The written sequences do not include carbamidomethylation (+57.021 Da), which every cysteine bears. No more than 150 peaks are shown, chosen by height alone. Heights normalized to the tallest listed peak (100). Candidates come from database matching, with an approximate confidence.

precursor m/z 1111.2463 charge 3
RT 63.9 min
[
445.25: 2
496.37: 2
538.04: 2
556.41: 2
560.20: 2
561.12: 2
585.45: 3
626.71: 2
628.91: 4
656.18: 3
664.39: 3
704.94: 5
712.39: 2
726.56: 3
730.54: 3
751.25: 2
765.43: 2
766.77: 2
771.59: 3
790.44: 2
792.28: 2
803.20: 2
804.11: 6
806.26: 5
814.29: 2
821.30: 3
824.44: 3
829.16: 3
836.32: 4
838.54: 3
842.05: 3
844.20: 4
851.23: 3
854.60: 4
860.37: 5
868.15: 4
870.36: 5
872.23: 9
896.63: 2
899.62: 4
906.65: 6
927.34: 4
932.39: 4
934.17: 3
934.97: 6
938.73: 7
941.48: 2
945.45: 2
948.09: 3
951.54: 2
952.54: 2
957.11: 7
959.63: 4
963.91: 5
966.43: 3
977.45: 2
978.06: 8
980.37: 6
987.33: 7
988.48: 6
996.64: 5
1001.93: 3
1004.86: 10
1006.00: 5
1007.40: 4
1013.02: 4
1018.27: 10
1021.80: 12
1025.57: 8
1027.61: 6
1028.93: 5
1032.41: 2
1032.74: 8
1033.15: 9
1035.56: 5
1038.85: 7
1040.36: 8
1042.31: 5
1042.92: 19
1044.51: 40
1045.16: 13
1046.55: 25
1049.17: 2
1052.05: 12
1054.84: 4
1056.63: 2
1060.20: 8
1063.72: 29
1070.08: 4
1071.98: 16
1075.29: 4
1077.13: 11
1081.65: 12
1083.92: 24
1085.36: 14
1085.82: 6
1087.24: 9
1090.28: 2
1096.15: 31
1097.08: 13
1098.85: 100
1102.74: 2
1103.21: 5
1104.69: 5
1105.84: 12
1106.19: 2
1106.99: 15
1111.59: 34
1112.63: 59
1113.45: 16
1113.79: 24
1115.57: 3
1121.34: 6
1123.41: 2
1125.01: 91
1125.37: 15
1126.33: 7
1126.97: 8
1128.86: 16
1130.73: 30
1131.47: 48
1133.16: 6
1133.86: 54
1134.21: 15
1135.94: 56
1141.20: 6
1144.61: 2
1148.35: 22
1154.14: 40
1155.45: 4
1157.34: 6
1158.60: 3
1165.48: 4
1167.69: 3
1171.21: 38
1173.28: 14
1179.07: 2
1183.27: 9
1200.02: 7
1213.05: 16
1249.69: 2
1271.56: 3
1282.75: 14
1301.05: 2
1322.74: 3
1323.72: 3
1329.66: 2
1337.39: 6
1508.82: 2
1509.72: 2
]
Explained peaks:
y20^2 1044.51
y12 1322.74
y12 iso1 1323.72
y14 1508.82
y14 iso1 1509.72
Candidate sequences:
#1 GDSLGGIIESITTNVPVGLGEPIFSSLESDLSK (uncertain, 60%)

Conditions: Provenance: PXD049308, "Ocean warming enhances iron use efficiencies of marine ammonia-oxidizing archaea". The biological material was derived from Nitrosopumilus maritimus SCM1. Sample details: strain: SCM1; material: whole cells; medium: trace metal clean medium with 1 mM ammonia. The digestion used trypsin. For these measurements the instrument was Orbitrap Fusion. MS2 resolution: low (0.5 m/z tolerance).